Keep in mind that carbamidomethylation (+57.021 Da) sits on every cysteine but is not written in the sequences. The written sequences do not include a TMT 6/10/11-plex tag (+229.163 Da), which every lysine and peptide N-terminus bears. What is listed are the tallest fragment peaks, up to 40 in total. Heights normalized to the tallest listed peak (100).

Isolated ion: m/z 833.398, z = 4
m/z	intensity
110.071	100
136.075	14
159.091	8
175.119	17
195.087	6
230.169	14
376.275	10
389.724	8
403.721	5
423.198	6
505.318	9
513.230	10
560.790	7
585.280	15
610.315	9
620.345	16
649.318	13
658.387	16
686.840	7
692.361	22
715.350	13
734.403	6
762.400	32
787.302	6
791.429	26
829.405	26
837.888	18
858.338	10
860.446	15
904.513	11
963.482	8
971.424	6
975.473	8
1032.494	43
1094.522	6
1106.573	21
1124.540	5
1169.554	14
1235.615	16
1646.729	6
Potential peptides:
  GHEGPVWQVAWAHPMYGNILASCSYDR (prob. 90%)
Modified residues: only the fixed ones | Monoisotopic mass: 3329.5702 Da | Intensity explained: 33% | Species: Mus musculus
Interpreted peaks:
ion	m/z
y1	175.12
y6	787.30
y7	858.34
y8	971.42
y14	1646.73
b4	610.32
b6²⁺	403.72
b8²⁺	560.79
immonium H	110.07
immonium Y	136.08
immonium W	159.09
tag ion	230.17
Another precursor seems to contribute: FWEVISDEHGIDPTGTYHGDSDLQLDR/4 at m/z 833.65, with b3 692.36, b4 791.43, b5 904.51, b7 1106.57, b8 1235.62

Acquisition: This one is from Mus musculus. Sample conditions: strain: C57BL/6N; sex: male and female mixed in TMT set. The sample was digested using trypsin. Spectra from Orbitrap Exploris 240, fragmentation method HCD.